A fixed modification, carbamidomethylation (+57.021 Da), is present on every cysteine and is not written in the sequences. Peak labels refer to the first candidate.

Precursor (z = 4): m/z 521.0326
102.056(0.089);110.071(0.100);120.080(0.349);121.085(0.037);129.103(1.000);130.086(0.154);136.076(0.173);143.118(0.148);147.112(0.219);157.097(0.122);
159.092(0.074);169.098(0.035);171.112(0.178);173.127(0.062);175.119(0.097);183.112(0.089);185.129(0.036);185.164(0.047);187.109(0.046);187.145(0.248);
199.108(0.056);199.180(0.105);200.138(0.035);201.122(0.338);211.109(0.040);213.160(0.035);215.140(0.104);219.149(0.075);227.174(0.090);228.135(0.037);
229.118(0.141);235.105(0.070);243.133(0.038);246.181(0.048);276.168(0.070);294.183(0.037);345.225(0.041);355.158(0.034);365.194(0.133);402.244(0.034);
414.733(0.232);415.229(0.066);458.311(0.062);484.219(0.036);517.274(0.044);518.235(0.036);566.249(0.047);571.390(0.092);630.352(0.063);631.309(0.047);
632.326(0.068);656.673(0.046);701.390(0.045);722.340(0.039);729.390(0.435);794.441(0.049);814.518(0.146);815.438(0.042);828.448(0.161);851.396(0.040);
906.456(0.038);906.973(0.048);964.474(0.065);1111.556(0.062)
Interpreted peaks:
- 147.112: y1
- 246.181: y2
- 632.326: y7
- 729.390: y8
- 365.194: y8++
- 906.456: y17++
- 656.673: y19+++
- 171.112: b2
- 722.340: b7
- 964.474: b9
- 129.103: y1-H2O
- 130.086: y1-NH3
- 143.118: a2
- 228.135: int(GAV)
- 102.056: imm(E)
- 110.071: imm(H)
- 120.080: imm(F)
- 121.085: imm(F) isotope
Putative peptide: LGVEGEHLELFKPGNSGAVK
Confidence: strong
Other candidates: none
PTMs: none
Chemical formula: C93H149N25O29
Error: +2.9 ppm
Intensity explained: 46%

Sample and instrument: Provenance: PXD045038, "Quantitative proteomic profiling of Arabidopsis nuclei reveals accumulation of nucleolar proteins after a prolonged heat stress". The biological source of the sample is Arabidopsis thaliana. The study asks how heat stress changes the nuclear proteome of Arabidopsis seedlings. Nuclei were isolated from 15-day-old Col-0 seedlings at 22 °C, after 37 °C for 4 h or 24 h, and after 24 h recovery at 22 °C, with three biological replicates each, and analysed by label-free quantification. Experimental condition: strain: Col-0; material: seedling nuclei; time: 15-day-old seedlings; medium: MS medium with 1% sucrose; extract: nuclear protein extract. Digestion was done with trypsin. Instrument of acquisition: Q Exactive Plus.